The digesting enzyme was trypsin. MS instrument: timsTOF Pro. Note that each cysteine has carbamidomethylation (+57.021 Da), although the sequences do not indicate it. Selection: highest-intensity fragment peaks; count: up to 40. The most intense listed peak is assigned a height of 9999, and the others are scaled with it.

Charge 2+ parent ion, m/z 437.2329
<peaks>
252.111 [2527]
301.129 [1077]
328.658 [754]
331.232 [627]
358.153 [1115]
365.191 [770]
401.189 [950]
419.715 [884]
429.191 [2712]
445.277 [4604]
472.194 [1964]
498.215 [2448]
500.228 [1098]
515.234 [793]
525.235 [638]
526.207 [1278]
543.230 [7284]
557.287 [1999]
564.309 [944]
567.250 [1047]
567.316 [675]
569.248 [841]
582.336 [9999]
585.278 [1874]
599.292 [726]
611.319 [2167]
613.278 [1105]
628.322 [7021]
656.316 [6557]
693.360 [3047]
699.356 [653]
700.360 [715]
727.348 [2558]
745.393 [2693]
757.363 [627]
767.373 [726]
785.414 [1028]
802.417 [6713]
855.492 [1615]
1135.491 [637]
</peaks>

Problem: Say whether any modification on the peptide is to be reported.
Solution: The answer is no.

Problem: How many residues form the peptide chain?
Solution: It has 8 residues.

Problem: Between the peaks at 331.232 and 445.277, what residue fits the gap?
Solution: Observed 114.045, residue mass 114.043, matched to asparagine (N).

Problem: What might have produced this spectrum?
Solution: AGYHNLAK
P(correct): 99%
Next best: -

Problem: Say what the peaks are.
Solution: 582.336: y5 | 543.230: b5 | 628.322: a6 | 802.417: y7 | 656.316: b6 | 445.277: y4 | 429.191: b4 | 745.393: y6 | 727.348: b7 | 472.194: int(GYHN) | 526.207: b5-NH3 | 301.129: int(YH) | 401.189: a4 | 515.234: a5 | 365.191: int(HNL) | 328.658: b6²⁺ | 699.356: a7 | 331.232: y3

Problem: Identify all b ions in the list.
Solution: b4, b5, b6 and b7.

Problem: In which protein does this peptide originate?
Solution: DNA polymerase III subunit alpha (BKM63_07510, A0A1J7CME5), residues 372 to 379 (shared; other genes: 1).